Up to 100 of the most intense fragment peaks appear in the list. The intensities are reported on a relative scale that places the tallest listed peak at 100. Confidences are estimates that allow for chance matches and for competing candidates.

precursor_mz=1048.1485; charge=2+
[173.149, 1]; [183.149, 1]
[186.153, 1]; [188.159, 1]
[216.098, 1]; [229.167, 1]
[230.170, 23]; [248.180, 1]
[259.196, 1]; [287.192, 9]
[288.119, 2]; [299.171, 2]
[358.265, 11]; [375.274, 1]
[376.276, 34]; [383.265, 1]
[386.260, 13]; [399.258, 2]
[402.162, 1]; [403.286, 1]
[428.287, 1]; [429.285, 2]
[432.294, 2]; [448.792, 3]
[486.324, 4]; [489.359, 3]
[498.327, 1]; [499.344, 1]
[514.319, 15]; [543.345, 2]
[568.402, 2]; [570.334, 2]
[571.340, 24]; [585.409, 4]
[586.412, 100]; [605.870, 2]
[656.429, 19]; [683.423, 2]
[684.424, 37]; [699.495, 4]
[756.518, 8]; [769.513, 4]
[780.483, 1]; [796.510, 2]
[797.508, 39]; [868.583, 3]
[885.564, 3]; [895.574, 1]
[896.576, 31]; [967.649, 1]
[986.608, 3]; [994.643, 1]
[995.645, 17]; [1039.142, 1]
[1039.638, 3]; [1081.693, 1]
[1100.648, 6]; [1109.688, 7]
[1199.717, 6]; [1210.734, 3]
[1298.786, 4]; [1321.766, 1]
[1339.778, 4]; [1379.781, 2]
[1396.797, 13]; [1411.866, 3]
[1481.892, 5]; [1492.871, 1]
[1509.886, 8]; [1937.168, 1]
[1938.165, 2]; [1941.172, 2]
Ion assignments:
ion	m/z
y3+	586.412
b6+	797.508
b5+	684.424
y1+	376.276
b7+	896.576
b4+	571.340
whole tag	230.170
a5+	656.429
b8+	995.645
b3+	514.319
b2+	386.260
b12+	1396.797
a2+	358.265
b1+	287.192
y5+	756.518
b13+	1509.886
b9+	1109.688
y8+	1100.648
y9+	1199.717
a13+	1481.892
a6+	769.513
b11+	1339.778
y10+	1298.786
y4+	699.495
a3+	486.324
y2+	489.359
y7+	986.608
y6+	885.564
b10+	1210.734
y11+	1411.866
p-NH3++	1039.638
a7+	868.583
internal QGI	299.171
y3-H2O+	568.402
b12-NH3+	1379.781
a4+	543.345
internal TEG	288.119
internal NT	216.098
internal NTEG	402.162
a8+	967.649
a1+	259.196
p-H2O++	1039.142
b11-H2O+	1321.766
a9+	1081.693
internal GIIV	383.265
b6-NH3+	780.483
Putative IDs: {"[TMT6plex]-GVQGIIVVNTEGIPIK[TMT6plex]": "high, 99%"}
Chemical formula: C90[13C]8H169N21[15N]2O26 | Theoretical neutral mass: 2094.2818 Da | Cleavages seen: 15 of 15 | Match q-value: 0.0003 | Species: Homo sapiens | Order not fixed by the main ion series: none

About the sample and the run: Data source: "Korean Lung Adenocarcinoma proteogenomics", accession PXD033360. This one is from Homo sapiens. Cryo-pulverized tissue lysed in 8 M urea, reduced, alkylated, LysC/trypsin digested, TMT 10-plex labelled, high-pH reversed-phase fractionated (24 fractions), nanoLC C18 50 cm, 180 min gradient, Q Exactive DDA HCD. Sample details: material: lung tissue; clinical group: never-smoker lung adenocarcinoma without EGFR or ALK alteration; extract: tryptic peptides, high-pH reversed-phase fraction, global proteome; fraction: 12. Proteolysis was carried out with trypsin. Which instrument and fragmentation? Q Exactive and HCD.